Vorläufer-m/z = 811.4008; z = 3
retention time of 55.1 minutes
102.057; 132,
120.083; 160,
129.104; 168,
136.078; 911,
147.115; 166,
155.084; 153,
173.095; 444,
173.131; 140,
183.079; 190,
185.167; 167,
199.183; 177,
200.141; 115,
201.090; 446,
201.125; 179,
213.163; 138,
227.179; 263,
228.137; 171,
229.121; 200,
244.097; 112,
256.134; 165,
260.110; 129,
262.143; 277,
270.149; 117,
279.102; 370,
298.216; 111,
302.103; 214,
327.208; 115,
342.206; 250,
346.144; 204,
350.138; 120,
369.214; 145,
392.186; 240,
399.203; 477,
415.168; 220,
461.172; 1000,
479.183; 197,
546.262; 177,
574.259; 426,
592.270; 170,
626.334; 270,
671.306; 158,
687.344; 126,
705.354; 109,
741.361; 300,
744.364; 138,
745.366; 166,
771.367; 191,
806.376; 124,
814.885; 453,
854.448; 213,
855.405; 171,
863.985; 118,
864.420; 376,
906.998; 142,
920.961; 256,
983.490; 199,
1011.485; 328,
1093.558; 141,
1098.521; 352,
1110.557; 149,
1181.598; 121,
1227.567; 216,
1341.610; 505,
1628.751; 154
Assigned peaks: 147.115 [y1 +K], 262.143 [y2 +D], 399.203 [y3 +H], 626.334 [y5 +NI], 741.361 [y6 +D], 854.448 [y7 +L], 983.490 [y8 +E], 1098.521 [y9 +D], 1227.567 [y10 +E], 1341.610 [y11 +N], 671.306 [y11++], 771.367 [y13++ +SI], 1628.751 [y14 +S], 814.885 [y14++], 864.420 [y15++ +V], 920.961 [y16++ +L], 201.090 [b2 +EA], 479.183 [b4 +YD], 592.270 [b5 +L], 705.354 [b6 +L], 129.104 [y1-H2O], 806.376 [y14-NH3++], 855.405 [y15-H2O++], 183.079 [b2-H2O], 346.144 [b3-H2O], 461.172 [b4-H2O], 574.259 [b5-H2O], 687.344 [b6-H2O], 102.057 [a1], 173.095 [a2], 173.131 [SI-CO internal], 185.167 [LV-CO internal], 199.183 [LL-CO internal], 200.141 [IN-CO internal], 201.125 [SI internal], 213.163 [LV internal], 227.179 [LL internal], 228.137 [IN internal], 229.121 [DL internal], 244.097 [NE internal], 279.102 [YD internal], 342.206 [DLL internal], 350.138 [AYD internal], 392.186 [YDL internal], 136.078 [Y immonium]
Interpretation: EAYDLLVSSINEDELDNIHDK
Est. probability: 0.99
Close rivals: none
Molecular formula: C104H162N26O41; Calculated mass: 2431.1391 Da; Share of listed intensity explained: 80%; Bond coverage: 16 of 20; Source protein: Helix-turn-helix transcriptional regulator (CKN69_05805, A0A2R8A313); Observed mass: 2431.181 Da; Order taken from the database: E1-A2, Y3-D4, S9-I10, N17-I18

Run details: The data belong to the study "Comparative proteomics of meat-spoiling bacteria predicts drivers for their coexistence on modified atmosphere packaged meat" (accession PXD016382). Sample details: material: bacterial cells; medium: meat simulation medium; time: exponential growth phase. Proteins were subjected to digestion with trypsin. The spectra come from Q Exactive HF-X, and fragmentation was by HCD.